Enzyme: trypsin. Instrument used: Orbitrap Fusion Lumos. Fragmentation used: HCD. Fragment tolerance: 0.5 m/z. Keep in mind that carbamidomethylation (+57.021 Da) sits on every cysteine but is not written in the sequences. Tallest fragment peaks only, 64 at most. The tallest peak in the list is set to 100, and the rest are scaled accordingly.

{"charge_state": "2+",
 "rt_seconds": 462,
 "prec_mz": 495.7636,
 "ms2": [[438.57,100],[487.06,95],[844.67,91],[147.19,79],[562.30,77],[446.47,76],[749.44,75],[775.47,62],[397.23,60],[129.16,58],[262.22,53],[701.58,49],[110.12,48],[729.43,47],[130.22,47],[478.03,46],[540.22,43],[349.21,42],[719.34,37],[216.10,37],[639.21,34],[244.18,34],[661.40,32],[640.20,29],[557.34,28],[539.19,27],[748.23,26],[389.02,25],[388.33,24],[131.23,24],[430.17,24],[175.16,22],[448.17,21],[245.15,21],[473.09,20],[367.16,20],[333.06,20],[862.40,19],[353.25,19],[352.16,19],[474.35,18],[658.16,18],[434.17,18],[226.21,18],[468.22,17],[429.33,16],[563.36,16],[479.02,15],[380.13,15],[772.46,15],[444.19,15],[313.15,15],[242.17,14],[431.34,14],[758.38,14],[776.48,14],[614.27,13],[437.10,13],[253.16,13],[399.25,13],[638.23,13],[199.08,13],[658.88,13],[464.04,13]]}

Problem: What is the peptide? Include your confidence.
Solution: ASGIDLTASR
Confidence: high

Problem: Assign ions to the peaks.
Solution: 175.16 = y1, 216.10 = b3, 262.22 = y2, 388.33 = y7++, 434.17 = y4, 444.19 = b5, 487.06 = prec-H2O++, 557.34 = b6, 729.43 = b8, 775.47 = y7, 776.48 = y7 iso1

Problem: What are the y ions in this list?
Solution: y1, y2, y4 and y7.

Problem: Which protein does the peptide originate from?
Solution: Solute carrier family 22 member 10 (SLC22A10, Q63ZE4, Homo sapiens), residues 468 to 477.

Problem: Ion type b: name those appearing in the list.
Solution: b3, b5, b6 and b8.